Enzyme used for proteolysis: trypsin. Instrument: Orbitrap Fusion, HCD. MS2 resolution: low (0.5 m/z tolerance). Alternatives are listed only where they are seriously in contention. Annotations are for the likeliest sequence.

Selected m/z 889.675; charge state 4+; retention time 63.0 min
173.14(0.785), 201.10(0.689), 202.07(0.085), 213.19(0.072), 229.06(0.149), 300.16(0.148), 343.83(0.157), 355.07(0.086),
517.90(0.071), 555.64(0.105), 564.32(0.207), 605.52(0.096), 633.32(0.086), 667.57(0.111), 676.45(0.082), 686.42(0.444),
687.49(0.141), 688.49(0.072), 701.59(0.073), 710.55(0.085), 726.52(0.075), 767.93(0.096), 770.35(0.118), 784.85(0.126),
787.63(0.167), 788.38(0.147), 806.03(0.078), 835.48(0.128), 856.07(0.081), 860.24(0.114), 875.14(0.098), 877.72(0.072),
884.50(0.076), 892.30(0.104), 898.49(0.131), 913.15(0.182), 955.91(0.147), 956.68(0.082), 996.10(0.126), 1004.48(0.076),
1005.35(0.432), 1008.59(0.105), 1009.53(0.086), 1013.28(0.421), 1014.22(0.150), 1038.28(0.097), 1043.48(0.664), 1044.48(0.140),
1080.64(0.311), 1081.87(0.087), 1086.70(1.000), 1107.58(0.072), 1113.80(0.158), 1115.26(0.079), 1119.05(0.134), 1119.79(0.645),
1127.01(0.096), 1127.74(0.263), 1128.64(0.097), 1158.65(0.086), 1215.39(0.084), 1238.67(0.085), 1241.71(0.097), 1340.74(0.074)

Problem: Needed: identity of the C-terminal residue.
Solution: Arginine, symbol R.

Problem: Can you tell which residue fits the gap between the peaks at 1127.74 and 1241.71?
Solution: The difference is 113.97, which corresponds to asparagine (N), residue mass 114.04.

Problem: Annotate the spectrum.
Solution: 173.14 (a2), 201.10 (b2), 300.16 (b3), 343.83 (y6++), 564.32 (y10++), 686.42 (y6), 687.49 (y6 isotope), 770.35 (y7-NH3 or y14++), 787.63 (y7), 892.30 (y16++), 898.49 (y8-H2O), 913.15 (y25+++), 1013.28 (y19++), 1043.48 (y28+++), 1127.01 (y21++), 1127.74 (y10), 1128.64 (y10 isotope), 1215.39 (b22++), 1241.71 (y11), 1340.74 (y12)

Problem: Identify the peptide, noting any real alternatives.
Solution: SLVEDFEDRPDVEPSGEDKAVNPNETPTLAER, confident, 99%

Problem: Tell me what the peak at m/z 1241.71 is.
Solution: You are looking at y11 at m/z 1241.71, which corresponds to the last 11 residues (NPNETPTLAER), charge 1+.

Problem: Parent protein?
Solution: AI-2E family transporter (KEC54_21530, A0AAX3WE18), residues 458 to 489; number of other genes with the same peptide: 2.

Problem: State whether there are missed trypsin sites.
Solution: Cleavage was missed after K19, for a total of 1.

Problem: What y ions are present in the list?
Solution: y6, y7, y10, y11, y12, y16, y19, y21, y25 and y28.